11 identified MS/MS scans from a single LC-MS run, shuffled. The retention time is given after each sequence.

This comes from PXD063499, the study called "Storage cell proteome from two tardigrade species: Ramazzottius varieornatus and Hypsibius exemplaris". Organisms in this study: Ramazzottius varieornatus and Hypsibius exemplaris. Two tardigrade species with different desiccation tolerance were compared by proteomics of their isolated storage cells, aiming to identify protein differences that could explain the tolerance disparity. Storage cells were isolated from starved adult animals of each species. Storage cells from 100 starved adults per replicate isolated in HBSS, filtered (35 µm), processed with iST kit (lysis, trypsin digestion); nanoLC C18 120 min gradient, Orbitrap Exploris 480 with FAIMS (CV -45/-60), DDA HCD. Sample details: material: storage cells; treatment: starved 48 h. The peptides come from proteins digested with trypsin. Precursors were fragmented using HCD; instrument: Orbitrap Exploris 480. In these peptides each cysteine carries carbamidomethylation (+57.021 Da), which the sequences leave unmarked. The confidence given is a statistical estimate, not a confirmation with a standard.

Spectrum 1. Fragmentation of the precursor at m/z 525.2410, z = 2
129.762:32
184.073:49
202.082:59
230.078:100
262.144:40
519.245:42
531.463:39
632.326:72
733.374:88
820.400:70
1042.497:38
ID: NDSTLDAADK - 0.99
Peak annotations:
| m/z | ion |
|---|---|
| 262.14 | y2 |
| 519.25 | y5 |
| 632.33 | y6 |
| 733.37 | y7 |
| 820.40 | y8 |
| 230.08 | b2 |
| 202.08 | a2 |
Retention time: 26.5 min

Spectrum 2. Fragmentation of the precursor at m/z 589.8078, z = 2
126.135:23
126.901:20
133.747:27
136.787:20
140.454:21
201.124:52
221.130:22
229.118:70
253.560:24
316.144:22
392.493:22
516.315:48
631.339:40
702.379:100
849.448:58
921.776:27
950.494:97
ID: VETFADIVER - 0.99
Peak annotations:
| m/z | ion |
|---|---|
| 516.32 | y4 |
| 631.34 | y5 |
| 702.38 | y6 |
| 849.45 | y7 |
| 950.49 | y8 |
| 229.12 | b2 |
| 201.12 | a2 |
Retention time: 82.1 min

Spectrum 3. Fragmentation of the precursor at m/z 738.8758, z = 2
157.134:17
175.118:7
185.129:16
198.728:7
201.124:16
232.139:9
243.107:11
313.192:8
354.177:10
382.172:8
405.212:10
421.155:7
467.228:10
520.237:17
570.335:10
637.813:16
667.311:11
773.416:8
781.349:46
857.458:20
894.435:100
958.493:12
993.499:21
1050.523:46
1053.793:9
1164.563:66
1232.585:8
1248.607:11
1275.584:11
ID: LAQNGVLNFDTER - 0.99
Peak annotations:
| m/z | ion |
|---|---|
| 175.12 | y1 |
| 405.21 | y3 |
| 520.24 | y4 |
| 667.31 | y5 |
| 781.35 | y6 |
| 894.44 | y7 |
| 993.50 | y8 |
| 1050.52 | y9 |
| 1164.56 | y10 |
| 185.13 | b2 |
| 313.19 | b3 |
| 382.17 | y6-H2O²⁺ |
| 1275.58 | y11-NH3 |
| 637.81 | y11-H2O²⁺ |
| 467.23 | b5-NH3 |
| 157.13 | a2 |
| 243.11 | int QN |
Retention time: 74.1 min

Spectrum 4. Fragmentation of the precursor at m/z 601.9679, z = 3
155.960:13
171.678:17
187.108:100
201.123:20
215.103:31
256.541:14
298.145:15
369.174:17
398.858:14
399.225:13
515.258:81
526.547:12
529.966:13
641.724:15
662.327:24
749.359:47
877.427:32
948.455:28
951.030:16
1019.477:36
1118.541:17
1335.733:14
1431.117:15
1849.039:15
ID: DVTAAEVVAAQSFPQDR - 0.99
Peak annotations:
| m/z | ion |
|---|---|
| 515.26 | y4 |
| 662.33 | y5 |
| 749.36 | y6 |
| 948.46 | y8 |
| 215.10 | b2 |
| 369.17 | b4-H2O |
| 187.11 | a2 |
| 201.12 | int VT |
| 399.23 | int AEVV |
Retention time: 90.5 min

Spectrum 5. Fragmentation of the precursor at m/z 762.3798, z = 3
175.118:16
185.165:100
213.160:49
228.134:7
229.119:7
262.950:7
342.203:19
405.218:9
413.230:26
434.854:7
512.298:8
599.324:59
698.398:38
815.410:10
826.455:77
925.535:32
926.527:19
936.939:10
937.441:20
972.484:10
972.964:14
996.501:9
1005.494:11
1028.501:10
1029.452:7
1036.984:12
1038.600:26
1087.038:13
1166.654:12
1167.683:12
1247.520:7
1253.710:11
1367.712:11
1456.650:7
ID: LVEAEDNM(ox)NSQLVQVSVTHR - 0.99
Peak annotations:
| m/z | ion |
|---|---|
| 175.12 | y1 |
| 413.23 | y3 |
| 512.30 | y4 |
| 599.32 | y5 |
| 698.40 | y6 |
| 826.46 | y7 |
| 925.54 | y8 |
| 1038.60 | y9 |
| 1166.65 | y10 |
| 1253.71 | y11 |
| 1367.71 | y12 |
| 936.94 | y16²⁺ |
| 972.48 | y17²⁺ |
| 1036.98 | y18²⁺ |
| 213.16 | b2 |
| 342.20 | b3 |
| 1247.52 | b11 |
| 405.22 | y7-NH3²⁺ |
| 185.17 | a2 |
| 228.13 | int VQ |
| 229.12 | int VE |
| 937.44 | y16²⁺ isotope |
Retention time: 61.2 min

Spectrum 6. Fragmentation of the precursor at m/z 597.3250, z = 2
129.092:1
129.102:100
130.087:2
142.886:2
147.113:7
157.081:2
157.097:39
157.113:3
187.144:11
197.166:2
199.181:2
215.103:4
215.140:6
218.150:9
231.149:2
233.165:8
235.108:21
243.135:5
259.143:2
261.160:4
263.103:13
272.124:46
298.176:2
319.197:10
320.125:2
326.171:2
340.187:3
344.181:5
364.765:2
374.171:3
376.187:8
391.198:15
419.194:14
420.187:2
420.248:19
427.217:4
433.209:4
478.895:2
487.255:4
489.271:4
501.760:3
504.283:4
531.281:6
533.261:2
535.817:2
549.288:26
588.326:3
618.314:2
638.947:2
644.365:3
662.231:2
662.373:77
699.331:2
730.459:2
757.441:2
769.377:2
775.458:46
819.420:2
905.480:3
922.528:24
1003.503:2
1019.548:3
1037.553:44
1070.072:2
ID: GVDFILETTAK - 0.99
Peak annotations:
| m/z | ion |
|---|---|
| 147.11 | y1 |
| 218.15 | y2 |
| 319.20 | y3 |
| 420.25 | y4 |
| 549.29 | y5 |
| 662.37 | y6 |
| 775.46 | y7 |
| 922.53 | y8 |
| 1037.55 | y9 |
| 157.10 | b2 |
| 272.12 | b3 |
| 419.19 | b4 |
| 130.09 | y1-NH3 |
| 531.28 | y5-H2O |
| 644.37 | y6-H2O |
| 757.44 | y7-H2O |
| 1019.55 | y9-H2O |
| 129.10 | a2 |
| 391.20 | a4 |
| 588.33 | p-H2O²⁺ |
| 215.10 | int VD |
| 215.14 | int LE-CO |
| 233.17 | int FI-CO |
| 235.11 | int DF-CO |
| 243.14 | int LE |
| 261.16 | int FI |
| 263.10 | int DF |
| 326.17 | int LET-H2O |
| 344.18 | int LET |
| 376.19 | int DFI |
| 489.27 | int DFIL |
Retention time: 84.1 min

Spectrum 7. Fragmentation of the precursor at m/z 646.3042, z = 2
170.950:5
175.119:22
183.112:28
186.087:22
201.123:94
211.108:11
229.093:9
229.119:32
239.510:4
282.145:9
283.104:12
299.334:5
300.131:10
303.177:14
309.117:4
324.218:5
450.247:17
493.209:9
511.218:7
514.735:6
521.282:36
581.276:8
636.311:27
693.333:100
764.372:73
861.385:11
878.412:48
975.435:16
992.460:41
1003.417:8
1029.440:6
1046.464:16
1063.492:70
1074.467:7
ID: EVANNAGDAFQR - 0.99
Peak annotations:
| m/z | ion |
|---|---|
| 175.12 | y1 |
| 303.18 | y2 |
| 450.25 | y3 |
| 521.28 | y4 |
| 636.31 | y5 |
| 693.33 | y6 |
| 764.37 | y7 |
| 878.41 | y8 |
| 992.46 | y9 |
| 1063.49 | y10 |
| 229.12 | b2 |
| 861.39 | y8-NH3 |
| 975.44 | y9-NH3 |
| 1046.46 | y10-NH3 |
| 211.11 | b2-H2O |
| 282.15 | b3-H2O |
| 511.22 | b5-NH3 |
| 201.12 | a2 |
| 186.09 | int AN |
| 229.09 | int NN |
| 300.13 | int ANN |
Retention time: 42.6 min

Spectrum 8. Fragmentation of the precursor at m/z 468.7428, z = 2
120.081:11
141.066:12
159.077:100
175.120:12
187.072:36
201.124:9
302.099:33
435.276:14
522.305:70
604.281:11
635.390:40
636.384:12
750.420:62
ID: DADLSFIR - 0.99
Peak annotations:
| m/z | ion |
|---|---|
| 175.12 | y1 |
| 435.28 | y3 |
| 522.31 | y4 |
| 635.39 | y5 |
| 750.42 | y6 |
| 187.07 | b2 |
| 302.10 | b3 |
| 159.08 | a2 |
| 201.12 | int LS |
| 120.08 | imm. F |
Retention time: 80.1 min

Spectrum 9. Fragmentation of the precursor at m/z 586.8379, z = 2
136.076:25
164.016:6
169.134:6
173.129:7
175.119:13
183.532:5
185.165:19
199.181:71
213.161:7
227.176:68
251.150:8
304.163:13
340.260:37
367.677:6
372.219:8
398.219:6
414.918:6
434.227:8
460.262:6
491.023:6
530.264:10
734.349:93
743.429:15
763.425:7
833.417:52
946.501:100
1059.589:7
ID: IILVFGPEER - 0.99
Peak annotations:
| m/z | ion |
|---|---|
| 175.12 | y1 |
| 304.16 | y2 |
| 734.35 | y6 |
| 367.68 | y6²⁺ |
| 833.42 | y7 |
| 946.50 | y8 |
| 1059.59 | y9 |
| 227.18 | b2 |
| 340.26 | b3 |
| 199.18 | a2 |
| 185.17 | int LV-CO |
| 213.16 | int LV |
Retention time: 90.5 min

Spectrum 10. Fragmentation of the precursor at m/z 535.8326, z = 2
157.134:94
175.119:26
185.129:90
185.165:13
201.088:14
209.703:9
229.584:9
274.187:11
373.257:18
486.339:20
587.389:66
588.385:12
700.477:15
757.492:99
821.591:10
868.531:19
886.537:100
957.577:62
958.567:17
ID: LAEGLTLVVR - 0.99
Peak annotations:
| m/z | ion |
|---|---|
| 175.12 | y1 |
| 274.19 | y2 |
| 373.26 | y3 |
| 486.34 | y4 |
| 587.39 | y5 |
| 700.48 | y6 |
| 757.49 | y7 |
| 886.54 | y8 |
| 957.58 | y9 |
| 185.13 | b2 |
| 868.53 | y8-H2O |
| 157.13 | a2 |
| 201.09 | int AE |
Retention time: 79.3 min

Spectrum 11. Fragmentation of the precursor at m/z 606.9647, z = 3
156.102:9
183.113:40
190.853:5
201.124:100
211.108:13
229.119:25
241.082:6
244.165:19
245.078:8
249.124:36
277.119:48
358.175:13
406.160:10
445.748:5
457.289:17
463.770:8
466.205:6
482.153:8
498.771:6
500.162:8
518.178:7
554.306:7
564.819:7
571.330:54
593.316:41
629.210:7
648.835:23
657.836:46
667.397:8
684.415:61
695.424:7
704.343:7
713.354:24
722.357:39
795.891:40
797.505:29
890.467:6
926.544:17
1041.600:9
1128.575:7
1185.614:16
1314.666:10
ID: EVFEEGSDELLNGRPK - 0.90
Peak annotations:
| m/z | ion |
|---|---|
| 244.17 | y2 |
| 457.29 | y4 |
| 571.33 | y5 |
| 684.42 | y6 |
| 797.51 | y7 |
| 926.54 | y8 |
| 463.77 | y8²⁺ |
| 1185.61 | y11 |
| 593.32 | y11²⁺ |
| 1314.67 | y12 |
| 657.84 | y12²⁺ |
| 722.36 | y13²⁺ |
| 795.89 | y14²⁺ |
| 229.12 | b2 |
| 554.31 | y5-NH3 |
| 667.40 | y6-NH3 |
| 648.84 | y12-H2O²⁺ |
| 713.35 | y13-H2O²⁺ |
| 211.11 | b2-H2O |
| 358.18 | b3-H2O |
| 201.12 | a2 |
| 245.08 | int DE |
| 249.12 | int FE-CO |
| 277.12 | int FE |
| 406.16 | int FEE |
Retention time: 68.2 min